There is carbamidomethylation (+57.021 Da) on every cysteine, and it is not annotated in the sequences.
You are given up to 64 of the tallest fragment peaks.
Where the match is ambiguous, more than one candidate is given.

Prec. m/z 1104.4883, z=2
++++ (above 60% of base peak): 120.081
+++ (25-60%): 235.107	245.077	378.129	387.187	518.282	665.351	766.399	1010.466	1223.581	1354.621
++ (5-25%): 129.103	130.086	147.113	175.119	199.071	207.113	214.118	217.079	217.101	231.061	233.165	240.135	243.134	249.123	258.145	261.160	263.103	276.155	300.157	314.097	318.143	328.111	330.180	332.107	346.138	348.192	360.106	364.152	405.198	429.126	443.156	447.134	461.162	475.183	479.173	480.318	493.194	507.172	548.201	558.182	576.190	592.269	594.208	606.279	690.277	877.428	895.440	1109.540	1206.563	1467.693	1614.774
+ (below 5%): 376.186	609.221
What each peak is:
imm F	120.081
y1-H2O	129.103
y1-NH3	130.086
y1	147.113
int(NV)	214.118
int(DD)	231.061
int(FL-CO)	233.165
a2	235.107
int(LE)	243.134
int(DE)	245.077
int(TF)	249.123
y2-H2O	258.145
int(FL)	261.160
b2	263.103
y2	276.155
int(DES-H2O)	314.097
int(SFL-H2O)	330.180
int(DES)	332.107
int(ESF-H2O)	346.138
int(SFL)	348.192
int(DDE)	360.106
int(ESF)	364.152
b3	378.129
y3-H2O	387.187
y3	405.198
int(DDES)	447.134
a4	479.173
int(DETF)	493.194
b4	507.172
y4	518.282
b5-H2O	576.190
b5	594.208
y5	665.351
y6	766.399
y7-H2O	877.428
y7	895.440
y8	1010.466
y9	1109.540
y10-NH3	1206.563
y10	1223.581
y11	1354.621
y12	1467.693
y13	1614.774
Potential peptides: {"FDDESFLMNVDETFLEEK": 0.99}
Modified residues: none
Chemical formula: C98H142N20O36S
Matched intensity: 84%
Cleavages seen: 16 of 17
Protein match: BRISC and BRCA1-A complex member 2 (LOC126911969, A0A2H1VI71)
Residues: 82-99
Precursor neutral mass: 2206.962 Da

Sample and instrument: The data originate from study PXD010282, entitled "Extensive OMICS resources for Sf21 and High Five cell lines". Species in the dataset: Spodoptera frugiperda and Trichoplusia ni. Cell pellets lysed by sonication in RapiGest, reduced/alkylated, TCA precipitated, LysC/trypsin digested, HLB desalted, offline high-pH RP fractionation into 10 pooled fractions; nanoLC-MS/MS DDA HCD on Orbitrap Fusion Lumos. The peptides result from digestion with trypsin. Multiply charged fragments may be listed at their singly charged m/z, since the data were charge-deconvoluted.